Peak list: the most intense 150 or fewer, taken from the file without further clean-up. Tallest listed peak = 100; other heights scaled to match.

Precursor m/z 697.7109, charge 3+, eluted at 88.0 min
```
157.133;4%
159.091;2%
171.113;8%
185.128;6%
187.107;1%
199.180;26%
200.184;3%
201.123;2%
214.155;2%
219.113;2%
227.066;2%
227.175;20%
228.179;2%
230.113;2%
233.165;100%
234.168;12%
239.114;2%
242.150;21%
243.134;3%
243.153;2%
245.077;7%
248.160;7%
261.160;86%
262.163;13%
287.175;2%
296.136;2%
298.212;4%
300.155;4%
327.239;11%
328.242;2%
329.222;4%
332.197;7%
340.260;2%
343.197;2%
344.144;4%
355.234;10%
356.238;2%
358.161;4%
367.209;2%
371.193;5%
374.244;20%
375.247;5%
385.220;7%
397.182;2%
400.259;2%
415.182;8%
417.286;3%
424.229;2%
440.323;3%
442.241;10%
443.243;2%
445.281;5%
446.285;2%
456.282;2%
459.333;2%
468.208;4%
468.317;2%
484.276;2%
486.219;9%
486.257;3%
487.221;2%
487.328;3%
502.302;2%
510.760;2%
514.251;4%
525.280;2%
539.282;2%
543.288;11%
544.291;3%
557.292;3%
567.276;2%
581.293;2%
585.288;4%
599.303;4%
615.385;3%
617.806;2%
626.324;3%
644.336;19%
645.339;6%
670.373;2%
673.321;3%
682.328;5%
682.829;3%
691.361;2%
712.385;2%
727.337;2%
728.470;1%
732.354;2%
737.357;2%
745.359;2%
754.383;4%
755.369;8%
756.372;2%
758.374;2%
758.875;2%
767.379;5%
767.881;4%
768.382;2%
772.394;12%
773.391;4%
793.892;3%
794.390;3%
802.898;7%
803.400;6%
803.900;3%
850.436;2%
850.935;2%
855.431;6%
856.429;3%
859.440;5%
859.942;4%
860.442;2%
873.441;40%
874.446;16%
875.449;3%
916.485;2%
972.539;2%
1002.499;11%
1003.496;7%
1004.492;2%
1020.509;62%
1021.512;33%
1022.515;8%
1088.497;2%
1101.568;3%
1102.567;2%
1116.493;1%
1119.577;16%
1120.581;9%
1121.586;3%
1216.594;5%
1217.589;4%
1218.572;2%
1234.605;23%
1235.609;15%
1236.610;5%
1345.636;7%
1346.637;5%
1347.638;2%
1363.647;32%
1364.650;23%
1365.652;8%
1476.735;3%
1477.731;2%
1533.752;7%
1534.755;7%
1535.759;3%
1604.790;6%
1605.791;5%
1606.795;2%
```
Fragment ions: 157.133 internal LA-CO | 171.113 internal GI | 185.128 internal LA | 199.180 internal LI-CO | 200.184 internal LI-CO isotope | 227.066 internal ED-H2O | 227.175 internal LI | 228.179 internal LI isotope | 230.113 internal TQ | 233.165 a2 | 234.168 a2 isotope | 239.114 internal HT | 242.150 internal LAG | 243.134 internal IE | 243.153 internal LAG isotope | 245.077 internal ED | 248.160 y2 | 261.160 b2 | 262.163 b2 isotope | 296.136 internal TGH | 298.212 internal ILA | 300.155 internal GIE | 340.260 internal LIL | 344.144 internal EDV | 355.234 internal ILAG | 356.238 internal ILAG isotope | 358.161 internal IED | 367.209 y3-H2O | 371.193 internal AGIE | 374.244 b3 | 375.247 b3 isotope | 385.220 y3 | 397.182 internal TTGH | 415.182 internal GIED | 424.229 y4-H2O | 442.241 y4 | 443.243 y4 isotope | 459.333 a4 | 487.328 b4 | 510.760 y9++ | 525.280 y5-H2O | 543.288 y5 | 544.291 y5 isotope | 615.385 b6 | 617.806 y11++ | 626.324 y6-H2O | 644.336 y6 | 645.339 y6 isotope | 673.321 y12-H2O++ | 682.328 y12++ | 682.829 y12++ isotope | 728.470 b7 | 754.383 y7-H2O | 755.369 y7-NH3 | 756.372 y7-NH3 isotope | 758.374 y14-H2O++ | 758.875 y14-H2O++ isotope | 767.379 y14++ | 767.881 y14++ isotope | 768.382 y14++ 2nd isotope | 772.394 y7 | 773.391 y7 isotope | 793.892 y15-H2O++ | 794.390 y15-H2O++ isotope | 802.898 y15++ | 803.400 y15++ isotope | 803.900 y15++ 2nd isotope | 850.436 y16-H2O++ | 850.935 y16-H2O++ isotope | 855.431 y8-H2O | 856.429 y8-H2O isotope | 859.440 y16++ | 859.942 y16++ isotope | 860.442 y16++ 2nd isotope | 873.441 y8 | 874.446 y8 isotope | 875.449 y8 2nd isotope | 972.539 b9 | 1002.499 y9-H2O | 1003.496 y9-H2O isotope | 1004.492 y9-H2O 2nd isotope | 1020.509 y9 | 1021.512 y9 isotope | 1022.515 y9 2nd isotope | 1101.568 y10-H2O | 1102.567 y10-H2O isotope | 1119.577 y10 | 1120.581 y10 isotope | 1121.586 y10 2nd isotope | 1216.594 y11-H2O | 1217.589 y11-H2O isotope | 1234.605 y11 | 1235.609 y11 isotope | 1236.610 y11 2nd isotope | 1345.636 y12-H2O | 1346.637 y12-H2O isotope | 1347.638 y12-H2O 2nd isotope | 1363.647 y12 | 1364.650 y12 isotope | 1365.652 y12 2nd isotope | 1476.735 y13 | 1477.731 y13 isotope | 1533.752 y14 | 1534.755 y14 isotope | 1535.759 y14 2nd isotope | 1604.790 y15 | 1605.791 y15 isotope | 1606.795 y15 2nd isotope
Putative peptide: FLILAGIEDVFTQTTGHTK, probability 99%
Mods: none | Mass error: +2.9 ppm | Bond coverage: 16 of 18 | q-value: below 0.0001 | Protein's organism: Entamoeba histolytica | Observed mass: 2090.111 Da | Residues whose order the peaks leave open: F1-L2, T18-K19

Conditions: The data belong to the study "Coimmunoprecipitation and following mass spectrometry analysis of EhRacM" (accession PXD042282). Sample species: Entamoeba histolytica HM-1:IMSS. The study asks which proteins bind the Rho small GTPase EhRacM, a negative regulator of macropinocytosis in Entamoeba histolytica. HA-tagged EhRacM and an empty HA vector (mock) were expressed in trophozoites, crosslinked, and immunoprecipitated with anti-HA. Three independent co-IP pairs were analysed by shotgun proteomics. Experimental condition: strain: HM-1:IMSS; material: trophozoites; genotype: empty vector (pEhEx-HA mock); treatment: DSP crosslinking; medium: BIS medium; extract: anti-HA co-immunoprecipitation eluate. Cleavage enzyme: trypsin. Source instrument: Orbitrap Fusion Lumos.